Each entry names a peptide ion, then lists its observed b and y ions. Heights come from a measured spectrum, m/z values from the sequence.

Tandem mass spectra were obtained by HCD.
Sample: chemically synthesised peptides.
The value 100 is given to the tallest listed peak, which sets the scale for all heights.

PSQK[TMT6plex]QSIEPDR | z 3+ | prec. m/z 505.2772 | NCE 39
175.119	66	y1
185.092	22	b2
194.103	1	y3²⁺
290.146	3	y2
313.151	5	b3
335.708	32	b4²⁺
387.199	68	y3
399.737	8	b5²⁺
443.253	4	b6²⁺
516.241	30	y4
564.317	3	b8²⁺
601.341	60	y8²⁺
629.325	32	y5
665.370	42	y9²⁺
670.409	3	b4
708.886	100	y10²⁺
716.357	51	y6
844.416	25	y7

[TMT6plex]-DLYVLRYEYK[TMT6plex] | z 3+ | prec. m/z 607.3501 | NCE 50
345.197	100	b1
376.276	30	y1
416.226	4	y4²⁺
458.281	79	b2
495.303	3	b6²⁺
539.339	20	y2
621.345	80	b3
668.382	9	y3
720.413	29	b4
738.427	2	y9²⁺
831.445	8	y4
833.497	7	b5
1100.630	2	y6

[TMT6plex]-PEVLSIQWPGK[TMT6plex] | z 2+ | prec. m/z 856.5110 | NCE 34
376.276	14	y1
433.297	4	y2
456.266	28	b2
530.350	100	y3
555.334	29	b3
668.418	23	b4
716.429	27	y4
755.450	21	b5
844.488	16	y5
868.534	13	b6
957.572	5	y6
996.593	28	b7
1044.604	11	y7
1157.688	6	y8
1182.672	11	b8
1256.756	2	y9

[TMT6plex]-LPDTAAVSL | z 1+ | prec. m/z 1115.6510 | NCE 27
343.254	62	b1
440.307	2	b2
656.382	16	b4
727.419	32	b5
773.404	43	y8
798.456	59	b6
897.524	100	b7
984.556	29	b8

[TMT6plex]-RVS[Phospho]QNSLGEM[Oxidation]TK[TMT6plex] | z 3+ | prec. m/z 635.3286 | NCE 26
193.639	16	b1²⁺
243.174	11	b2²⁺
312.683	21	y3²⁺
326.673	22	b3²⁺
376.276	80	y1
377.204	4	y4²⁺
386.271	16	b1
390.702	6	b4²⁺
405.715	8	y5²⁺
447.723	100	b5²⁺
462.257	9	y6²⁺
477.323	93	y2
491.239	37	b6²⁺
547.781	16	b7²⁺
576.292	40	b8²⁺
624.359	54	y3
626.824	59	y9²⁺
640.814	73	b9²⁺
714.331	22	b10²⁺
753.401	18	y4
780.397	9	b4
810.423	89	y5
894.440	5	b5
923.507	24	y6
1010.539	16	y7
1124.582	8	y8

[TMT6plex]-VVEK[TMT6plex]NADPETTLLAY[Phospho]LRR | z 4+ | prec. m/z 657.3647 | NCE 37
175.119	8	y1
222.656	2	y3²⁺
329.239	5	b1
331.220	1	y2
379.689	3	y5²⁺
428.307	2	b2
436.231	7	y6²⁺
444.304	2	y3
457.807	4	b4²⁺
492.773	4	y7²⁺
514.829	6	b5²⁺
543.297	3	y8²⁺
550.347	7	b6²⁺
557.350	2	b3
593.821	3	y9²⁺
607.861	100	b7²⁺
656.387	2	b8²⁺
687.334	7	y4
706.869	11	y11²⁺
720.909	14	b9²⁺
758.371	17	y5
771.432	5	b10²⁺
818.113	1	b17³⁺
821.956	6	b11²⁺
871.455	13	y6
878.498	2	b12²⁺
984.539	3	y7
1085.587	2	y8
1186.634	1	y9
1214.714	1	b7

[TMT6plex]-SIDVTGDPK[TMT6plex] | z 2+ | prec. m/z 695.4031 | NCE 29
317.202	3	b1
376.276	1	y1
430.286	3	b2
473.328	100	y2
545.313	13	b3
644.382	5	b4
645.377	2	y4
745.429	3	b5
746.425	4	y5
802.451	1	b6
845.493	8	y6
917.478	85	b7
960.520	3	y7
1073.604	1	y8

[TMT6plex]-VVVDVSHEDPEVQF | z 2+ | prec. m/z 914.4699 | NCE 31
166.086	2	y1
294.145	9	y2
329.239	14	b1
393.213	4	y3
428.307	10	b2
483.285	10	b7²⁺
527.375	8	b3
547.806	22	b8²⁺
605.319	100	b9²⁺
619.309	19	y5
642.402	33	b4
653.846	11	b10²⁺
718.367	71	b11²⁺
734.336	1	y6
741.471	18	b5
767.901	34	b12²⁺
828.503	23	b6
831.930	16	b13²⁺
965.562	6	b7
1000.437	1	y8
1094.604	9	b8
1209.631	26	b9
1435.727	1	b11

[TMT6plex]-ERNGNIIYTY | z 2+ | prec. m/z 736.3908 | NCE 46
182.081	30	y1
283.129	15	y2
359.213	15	b1
400.714	100	b5²⁺
457.256	14	b6²⁺
513.798	5	b7²⁺
515.314	12	b2
629.357	4	b3
686.378	9	b4
800.421	91	b5
913.505	18	b6
1026.589	3	b7

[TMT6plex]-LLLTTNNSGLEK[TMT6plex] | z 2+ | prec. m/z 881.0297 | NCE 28
343.254	67	b1
376.276	67	y1
456.338	100	b2
569.422	100	b3
670.470	67	b4
1091.589	33	y8
1192.637	67	y9
1305.721	67	y10
1418.805	33	y11

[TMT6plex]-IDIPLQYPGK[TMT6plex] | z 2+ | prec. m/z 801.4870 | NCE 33
343.254	15	b1
376.276	10	y1
433.297	2	y2
458.281	100	b2
516.308	3	y7²⁺
530.350	74	y3
571.365	55	b3
572.850	1	y8²⁺
668.418	4	b4
693.413	23	y4
781.502	8	b5
821.472	7	y5
909.561	15	b6
934.556	3	y6
1031.609	44	y7
1072.624	10	b7
1144.693	8	y8
1259.720	5	y9

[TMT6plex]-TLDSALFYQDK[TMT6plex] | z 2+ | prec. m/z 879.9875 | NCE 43
331.218	57	b1
376.276	90	y1
444.302	20	b2
491.303	20	y2
559.329	100	b3
619.361	18	y3
646.361	55	b4
717.398	64	b5
782.425	16	y4
830.482	38	b6
929.493	9	y5
977.551	11	b7
1042.577	4	y6
1113.614	2	y7
1140.614	2	b8
1200.646	3	y8
1315.673	1	y9
1383.699	1	b10

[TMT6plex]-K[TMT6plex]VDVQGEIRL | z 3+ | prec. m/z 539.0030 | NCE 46
132.102	2	y1
288.203	44	y2
294.218	12	b1²⁺
343.752	4	b2²⁺
401.265	100	b3²⁺
450.800	11	b4²⁺
514.829	16	b5²⁺
543.340	16	b6²⁺
587.351	3	y5
587.428	3	b1
607.861	7	b7²⁺
686.497	1	b2
715.410	2	y6
801.523	7	b3
814.478	13	y7
900.592	1	b4
929.505	3	y8
1028.573	3	y9